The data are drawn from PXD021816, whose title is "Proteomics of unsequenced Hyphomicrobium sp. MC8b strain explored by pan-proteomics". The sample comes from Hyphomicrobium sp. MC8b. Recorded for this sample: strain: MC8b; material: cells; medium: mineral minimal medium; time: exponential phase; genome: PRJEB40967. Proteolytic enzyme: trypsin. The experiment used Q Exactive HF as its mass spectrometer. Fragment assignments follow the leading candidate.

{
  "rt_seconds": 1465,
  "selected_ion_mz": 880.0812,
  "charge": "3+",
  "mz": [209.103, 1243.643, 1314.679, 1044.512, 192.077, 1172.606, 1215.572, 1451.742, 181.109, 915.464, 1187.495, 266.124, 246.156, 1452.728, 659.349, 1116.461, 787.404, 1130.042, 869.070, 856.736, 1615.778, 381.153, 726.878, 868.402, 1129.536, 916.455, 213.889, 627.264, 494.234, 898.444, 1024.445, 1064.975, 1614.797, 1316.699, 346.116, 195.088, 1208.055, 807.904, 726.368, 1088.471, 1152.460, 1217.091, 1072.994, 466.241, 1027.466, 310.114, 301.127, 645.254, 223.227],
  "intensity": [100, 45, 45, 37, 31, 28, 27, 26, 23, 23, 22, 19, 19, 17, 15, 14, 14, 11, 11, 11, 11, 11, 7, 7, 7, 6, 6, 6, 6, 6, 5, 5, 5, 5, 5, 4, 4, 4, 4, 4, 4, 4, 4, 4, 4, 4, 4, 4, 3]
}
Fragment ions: 246.16 y_2 +AR | 659.35 y_6 | 787.40 y_7 +Q | 915.46 y_8 +Q | 1044.51 y_9 +E | 1172.61 y_10 +K | 1243.64 y_11 +A | 1314.68 y_12 +A | 1451.74 y_13 +H | 726.37 y_13^2 | 1614.80 y_14 +Y | 807.90 y_14^2 | 1072.99 y_19^2 | 1129.54 y_20^2 +L | 1215.57 y_22^2 +GD | 209.10 b_2 +AH | 266.12 b_3 +G | 381.15 b_4 +D | 494.23 b_5 +L | 1024.45 b_10 | 1187.50 b_11 +Y | 898.44 y_8-NH3 | 1027.47 y_9-NH3 | 181.11 a_2 | 466.24 a_5 | 195.09 int. HG | 301.13 int. YH | 310.11 int. HGD | 1130.04 y_20^2 iso1
Sequence: AHGDLSENAEYHAAKEQQGLNEAR, almost certain
Precursor mass error: +1.9 ppm
Bonds covered: 14 of 23